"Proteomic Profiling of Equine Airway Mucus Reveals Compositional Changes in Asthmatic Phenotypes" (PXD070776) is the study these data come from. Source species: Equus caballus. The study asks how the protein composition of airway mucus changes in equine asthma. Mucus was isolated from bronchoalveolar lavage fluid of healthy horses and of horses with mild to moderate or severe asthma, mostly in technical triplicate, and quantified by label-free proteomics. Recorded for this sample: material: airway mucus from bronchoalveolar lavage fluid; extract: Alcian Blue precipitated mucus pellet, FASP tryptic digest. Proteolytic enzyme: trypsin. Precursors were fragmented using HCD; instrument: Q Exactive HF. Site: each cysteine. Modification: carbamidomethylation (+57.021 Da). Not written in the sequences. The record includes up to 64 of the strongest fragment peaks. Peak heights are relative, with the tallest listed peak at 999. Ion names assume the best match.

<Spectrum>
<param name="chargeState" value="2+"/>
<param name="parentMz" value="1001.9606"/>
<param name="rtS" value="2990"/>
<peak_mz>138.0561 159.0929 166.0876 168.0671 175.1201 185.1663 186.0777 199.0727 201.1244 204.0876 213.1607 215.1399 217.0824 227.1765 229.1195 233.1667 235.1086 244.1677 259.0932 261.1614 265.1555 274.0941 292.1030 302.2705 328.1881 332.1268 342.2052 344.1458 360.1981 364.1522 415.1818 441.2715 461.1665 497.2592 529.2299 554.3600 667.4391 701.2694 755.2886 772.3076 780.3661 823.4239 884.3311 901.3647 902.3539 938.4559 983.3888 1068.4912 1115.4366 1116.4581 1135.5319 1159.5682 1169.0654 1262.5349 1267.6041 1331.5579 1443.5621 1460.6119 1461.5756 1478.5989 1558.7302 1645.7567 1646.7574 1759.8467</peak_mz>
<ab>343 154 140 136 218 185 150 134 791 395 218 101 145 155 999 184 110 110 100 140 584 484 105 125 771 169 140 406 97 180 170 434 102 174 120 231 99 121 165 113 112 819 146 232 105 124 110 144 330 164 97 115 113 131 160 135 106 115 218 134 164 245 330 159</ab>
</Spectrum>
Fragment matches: y1 +F at 166.0876 | y2 +V at 265.1555 | b2 +DL at 229.1195 | b3 +D at 344.1458 | b4 +A at 415.1818 | b5 +N at 529.2299 | b7 +GD at 701.2694 | b8 +A at 772.3076 | b9 +E at 901.3647 | b11 +VD at 1115.4366 | b12 +F at 1262.5349 | b14 +SE at 1478.5989 | b8-NH3 at 755.2886 | b9-NH3 at 884.3311 | b10-NH3 at 983.3888 | b13-H2O at 1331.5579 | b14-NH3 at 1461.5756 | a2 at 201.1244 | int. FSE at 364.1522
Sequences that fit: {"DLDANGDAEVDFSEFIVF": "99%"}
Modifications: none
Monoisotopic mass: 2001.8844 Da
Precursor error: +11.1 ppm
Intensity explained: 37%
Cleavages seen: 12 of 17
Organism: Equus caballus
Observed mass: 2001.907 Da